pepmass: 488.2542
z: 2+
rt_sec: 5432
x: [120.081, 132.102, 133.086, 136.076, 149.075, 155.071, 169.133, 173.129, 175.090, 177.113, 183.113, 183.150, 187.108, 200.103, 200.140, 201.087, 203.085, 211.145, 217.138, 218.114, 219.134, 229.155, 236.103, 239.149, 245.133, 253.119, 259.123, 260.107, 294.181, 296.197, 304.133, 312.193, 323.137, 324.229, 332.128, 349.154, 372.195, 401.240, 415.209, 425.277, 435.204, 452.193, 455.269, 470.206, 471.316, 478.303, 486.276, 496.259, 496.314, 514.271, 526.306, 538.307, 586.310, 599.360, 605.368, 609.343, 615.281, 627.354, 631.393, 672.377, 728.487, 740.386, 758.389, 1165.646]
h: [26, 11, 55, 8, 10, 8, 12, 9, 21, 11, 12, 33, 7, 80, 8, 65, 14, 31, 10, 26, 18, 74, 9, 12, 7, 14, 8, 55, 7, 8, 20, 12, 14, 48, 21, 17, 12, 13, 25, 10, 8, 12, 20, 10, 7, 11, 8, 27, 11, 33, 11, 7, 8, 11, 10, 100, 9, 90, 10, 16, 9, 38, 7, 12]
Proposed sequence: MATPLLMQA
Certainty: secure, 99%
PTMs: none | Elemental formula: C42H74N10O12S2 | Calculated monoisotopic mass: 974.4929 Da | Intensity explained: 51% | Bonds covered: 5 of 8 | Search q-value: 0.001 | Protein's organism: Homo sapiens
Peak identities:
175.09 a2
200.10 y2-H2O
201.09 y2-NH3
203.09 b2
218.11 y2
294.18 internal TPL-H2O
304.13 b3
312.19 internal TPL
324.23 internal PLL
332.13 y3-NH3
349.15 y3
425.28 internal TPLL
455.27 internal PLLM
486.28 a5
496.26 b5-H2O
514.27 b5
599.36 a6
609.34 b6-H2O
627.35 b6
672.38 y6
740.39 b7-H2O
758.39 b7

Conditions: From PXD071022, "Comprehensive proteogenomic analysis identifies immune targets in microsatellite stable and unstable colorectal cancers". Species sampled: Homo sapiens. The sample: material: primary tumor tissue (colon); clinical group: colorectal adenocarcinoma; extract: HLA class I peptides (W6/32 immunoprecipitation). Keep in mind that nobody digested this sample with a protease before measuring it. The spectra were recorded on Orbitrap Ascend.